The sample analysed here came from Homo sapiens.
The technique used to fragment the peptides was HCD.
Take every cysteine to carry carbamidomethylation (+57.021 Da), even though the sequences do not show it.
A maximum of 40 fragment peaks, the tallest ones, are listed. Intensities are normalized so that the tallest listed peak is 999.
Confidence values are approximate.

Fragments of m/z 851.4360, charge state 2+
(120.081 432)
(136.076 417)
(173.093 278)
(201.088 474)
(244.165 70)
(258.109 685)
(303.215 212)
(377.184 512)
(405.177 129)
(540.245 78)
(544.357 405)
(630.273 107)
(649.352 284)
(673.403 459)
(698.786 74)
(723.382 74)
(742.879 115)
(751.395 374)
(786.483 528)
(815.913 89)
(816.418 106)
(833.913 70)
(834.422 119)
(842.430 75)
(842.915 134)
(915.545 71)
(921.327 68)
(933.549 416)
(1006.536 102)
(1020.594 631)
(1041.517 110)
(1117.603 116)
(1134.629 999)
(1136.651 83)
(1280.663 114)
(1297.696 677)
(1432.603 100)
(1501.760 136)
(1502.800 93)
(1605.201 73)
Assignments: 303.215 = y2 +RK, 544.357 = y4 +QL, 673.403 = y5 +E, 786.483 = y6 +L, 933.549 = y7 +F, 1020.594 = y8 +S, 1134.629 = y9 +N, 1297.696 = y10 +Y, 649.352 = y10++, 751.395 = y12++ +GF, 815.913 = y13++ +E, 201.088 = b2 +AE, 258.109 = b3 +G, 405.177 = b4 +F, 915.545 = y7-H2O, 1117.603 = y9-NH3, 1280.663 = y10-NH3, 742.879 = y12-NH3++, 173.093 = a2, 377.184 = a4, 842.430 = parent-H2O++, 842.915 = parent-NH3++, 120.081 = F immonium, 136.076 = Y immonium, 816.418 = y13++ iso1
Top candidate: AEGFYNSFLEQLRK (99%)
PTMs: none; Precursor error: +3.1 ppm; Bond coverage: 11 of 13; Taxon: Homo sapiens; Observed mass: 1700.857 Da; Stretches of unproven order: Q11-L12, R13-K14